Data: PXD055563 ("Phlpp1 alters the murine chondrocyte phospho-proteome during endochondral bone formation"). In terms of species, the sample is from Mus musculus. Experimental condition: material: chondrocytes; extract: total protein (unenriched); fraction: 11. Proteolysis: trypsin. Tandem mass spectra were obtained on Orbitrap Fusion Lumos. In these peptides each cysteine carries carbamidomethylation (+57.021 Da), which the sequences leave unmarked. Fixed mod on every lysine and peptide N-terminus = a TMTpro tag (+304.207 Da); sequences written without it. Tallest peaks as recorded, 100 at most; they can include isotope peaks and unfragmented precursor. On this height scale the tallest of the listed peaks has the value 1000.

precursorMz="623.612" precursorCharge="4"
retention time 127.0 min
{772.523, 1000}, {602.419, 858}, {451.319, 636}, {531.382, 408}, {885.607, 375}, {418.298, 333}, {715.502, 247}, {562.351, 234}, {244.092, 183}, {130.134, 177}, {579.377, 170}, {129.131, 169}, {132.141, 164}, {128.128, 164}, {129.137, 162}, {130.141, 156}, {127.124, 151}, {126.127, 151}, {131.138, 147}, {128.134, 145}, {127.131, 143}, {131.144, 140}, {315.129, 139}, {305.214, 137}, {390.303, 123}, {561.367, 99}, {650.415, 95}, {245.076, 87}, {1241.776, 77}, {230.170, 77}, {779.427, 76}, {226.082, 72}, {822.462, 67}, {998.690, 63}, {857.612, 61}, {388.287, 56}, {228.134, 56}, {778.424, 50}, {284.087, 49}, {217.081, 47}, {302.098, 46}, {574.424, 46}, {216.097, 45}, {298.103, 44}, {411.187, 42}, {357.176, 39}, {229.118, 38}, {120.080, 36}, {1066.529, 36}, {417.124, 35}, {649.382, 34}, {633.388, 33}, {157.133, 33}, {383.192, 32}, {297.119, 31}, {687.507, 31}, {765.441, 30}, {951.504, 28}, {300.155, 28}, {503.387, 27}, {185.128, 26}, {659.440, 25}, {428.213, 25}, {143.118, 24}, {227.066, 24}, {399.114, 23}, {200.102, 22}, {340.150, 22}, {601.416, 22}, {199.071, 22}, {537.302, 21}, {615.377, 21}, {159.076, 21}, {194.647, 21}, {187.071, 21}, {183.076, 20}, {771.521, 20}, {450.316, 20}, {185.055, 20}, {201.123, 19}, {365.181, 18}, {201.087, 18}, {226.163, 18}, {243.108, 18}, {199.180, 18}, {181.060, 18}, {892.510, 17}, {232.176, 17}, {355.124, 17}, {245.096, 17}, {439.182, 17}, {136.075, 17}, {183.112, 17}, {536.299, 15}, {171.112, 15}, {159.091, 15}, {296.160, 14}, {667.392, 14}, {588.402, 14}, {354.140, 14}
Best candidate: ILAIGLINEALDEGDAQK
Chance of being right: 99%
Lower-ranked matches: n/a
Elemental formula: C98[13C]14H189N23[15N]4O35 | Cleavages seen: 15 of 17 | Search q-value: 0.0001 | Source protein: Ras GTPase-activating-like protein IQGAP1 (Iqgap1, Q9JKF1) | Order not fixed by the main ion series: N8-E9, A10-L11
What each peak is: 126.127 reporter, 127.124 reporter, 127.131 reporter, 128.128 reporter, 128.134 reporter, 129.131 reporter, 129.137 reporter, 130.134 reporter, 130.141 reporter, 131.138 reporter, 131.144 reporter, 132.141 reporter, 143.118 internal IG-CO, 157.133 internal LA-CO, 159.076 internal EG-CO, 171.112 internal IG, 183.076 internal EA-H2O, 185.128 internal LA, 187.071 internal EG, 200.102 internal AQ, 201.087 internal EA, 201.123 internal LD-CO, 216.097 internal NE-CO, 217.081 internal DE-CO, 226.082 internal NE-H2O, 226.163 y1²⁺, 227.066 internal DE-H2O, 228.134 internal IN, 229.118 internal LD, 244.092 internal NE, 245.076 internal DE, 245.096 internal NE 13C, 284.087 internal DEG-H2O, 297.119 internal NEA-H2O, 300.155 internal ALD, 302.098 internal DEG, 305.214 intact tag, 315.129 internal NEA, 357.176 internal INE, 390.303 a1, 417.124 internal DEGD, 418.298 b1, 428.213 internal INEA, 451.319 y1, 503.387 a2, 531.382 b2, 561.367 y2-H2O, 562.351 y2-NH3, 574.424 a3, 579.377 y2, 602.419 b3, 633.388 y3-NH3, 650.415 y3, 687.507 a4, 715.502 b4, 765.441 y4, 772.523 b5, 822.462 y5, 857.612 a6, 885.607 b6, 951.504 y6, 998.690 b7, 1066.529 y7, 1241.776 b9